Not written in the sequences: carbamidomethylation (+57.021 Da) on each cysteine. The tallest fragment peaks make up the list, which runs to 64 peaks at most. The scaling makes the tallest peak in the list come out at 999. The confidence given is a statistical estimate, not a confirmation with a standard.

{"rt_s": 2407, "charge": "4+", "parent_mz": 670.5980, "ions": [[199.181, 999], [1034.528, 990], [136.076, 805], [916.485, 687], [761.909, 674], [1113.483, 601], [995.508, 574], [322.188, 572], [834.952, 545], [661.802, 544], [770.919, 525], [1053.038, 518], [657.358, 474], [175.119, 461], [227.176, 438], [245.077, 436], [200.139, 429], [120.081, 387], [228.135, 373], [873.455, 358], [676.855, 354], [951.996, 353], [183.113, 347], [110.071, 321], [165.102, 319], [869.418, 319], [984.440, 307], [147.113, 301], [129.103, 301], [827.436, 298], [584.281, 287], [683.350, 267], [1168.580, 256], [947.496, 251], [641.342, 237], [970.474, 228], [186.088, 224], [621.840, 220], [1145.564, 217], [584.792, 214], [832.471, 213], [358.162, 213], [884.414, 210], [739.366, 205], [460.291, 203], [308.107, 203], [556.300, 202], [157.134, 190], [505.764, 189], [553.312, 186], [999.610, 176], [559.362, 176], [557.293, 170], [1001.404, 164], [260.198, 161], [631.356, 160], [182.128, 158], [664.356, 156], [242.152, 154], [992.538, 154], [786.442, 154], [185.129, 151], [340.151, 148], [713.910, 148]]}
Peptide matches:
#1 LLYGQDSAYQNIAHYRPISNISR, very high, 99%
Modifications: none
Calculated mass: 2678.3565 Da
Cleavages seen: 15 of 22
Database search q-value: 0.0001
Source protein: EMD protein (EMD, Q3SX08)
Taxon: Bos taurus
Order taken from the database: G4-Q5, P17-S22
Fragment matches: 175.119 y1 +R, 786.442 y7, 553.312 y9^2+ +YR, 621.840 y10^2+ +H, 657.358 y11^2+ +A, 713.910 y12^2+ +I, 770.919 y13^2+ +N, 834.952 y14^2+ +Q, 916.485 y15^2+ +Y, 951.996 y16^2+ +A, 995.508 y17^2+ +S, 1053.038 y18^2+ +D, 1145.564 y20^2+ +GQ, 227.176 b2 +LL, 869.418 b15^2+, 761.909 y13-H2O^2+, 199.181 a2, 157.134 int(IA-CO), 185.129 int(IA), 186.088 int(GQ), 110.071 imm(H), 136.076 imm(Y)
Probably co-isolated: QVEDGEVFDFR, charge 2, m/z 670.81; its peaks: 228.135 b2, 322.188 y2, 584.281 y4, 683.350 y5, 984.440 y8, 1113.483 y9

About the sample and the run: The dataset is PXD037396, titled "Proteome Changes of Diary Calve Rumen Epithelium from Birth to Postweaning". The material is from Bos taurus. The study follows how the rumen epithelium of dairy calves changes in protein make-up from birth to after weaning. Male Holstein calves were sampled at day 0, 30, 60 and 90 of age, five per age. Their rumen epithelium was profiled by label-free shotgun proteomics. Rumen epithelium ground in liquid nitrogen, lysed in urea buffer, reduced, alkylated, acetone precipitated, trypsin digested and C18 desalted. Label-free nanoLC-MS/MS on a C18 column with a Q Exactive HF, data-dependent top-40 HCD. The sample was digested using trypsin. Acquired on Q Exactive HF with HCD.